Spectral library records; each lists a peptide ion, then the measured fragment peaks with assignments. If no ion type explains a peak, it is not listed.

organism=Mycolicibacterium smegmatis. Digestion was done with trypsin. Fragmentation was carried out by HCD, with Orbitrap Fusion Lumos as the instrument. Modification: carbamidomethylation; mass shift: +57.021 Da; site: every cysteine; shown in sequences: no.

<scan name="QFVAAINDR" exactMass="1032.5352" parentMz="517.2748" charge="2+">
<masses>101.071 120.080 143.081 143.117 171.112 175.118 248.138 258.123 259.106 276.133 330.179 357.191 358.175 375.201 387.161 404.187 428.228 429.211 499.264 508.267 588.307 612.350 642.315 659.344 758.411 841.417 905.480</masses>
<heights>2 4 2 3 3 25 27 35 6 15 12 13 37 11 4 23 8 16 5 92 60 2 2 100 74 2 4</heights>
<label>"a1" "immonium F" "internal AA" "internal VA-CO" "internal VA" "y1" "a2" "b2-H2O" "b2-NH3" "b2" "y6(2+)" "b3-H2O" "b3-NH3" "b3" "y3-NH3" "y3" "b4-H2O" "b4-NH3" "b5-H2O" "parent-H2O(2+)" "y5" "b6-H2O" "y6-NH3" "y6" "y7" "b8-H2O" "y8"</label>
</scan>
Chance of being right: 0.99

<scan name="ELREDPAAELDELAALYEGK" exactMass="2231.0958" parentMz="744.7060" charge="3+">
<masses>201.086 204.133 229.117 245.076 315.165 333.176 340.150 358.160 406.199 429.196 441.718 496.238 497.235 506.239 609.322 620.294 620.796 643.301 680.359 751.396 776.881 811.388 864.481 882.429 1011.471 1108.548 1124.560 1221.631 1239.576</masses>
<heights>22 36 18 19 19 22 11 30 12 10 21 60 12 37 42 18 20 42 53 100 11 28 30 66 78 47 16 13 18</heights>
<label>"internal AE" "y2" "internal LD" "internal ED" "y3-H2O" "y3" "internal ELD-H2O" "internal ELD" "b7(2+)" "internal AELD" "b8(2+)" "y4" "b9-H2O(2+)" "b9(2+)" "y5" "b11(2+)" "b11(2+) iso1" "b5" "y6" "y7" "b14(2+)" "b7" "y8" "b8" "b9" "y10" "b10" "y11" "b11"</label>
</scan>
Chance of being right: 0.99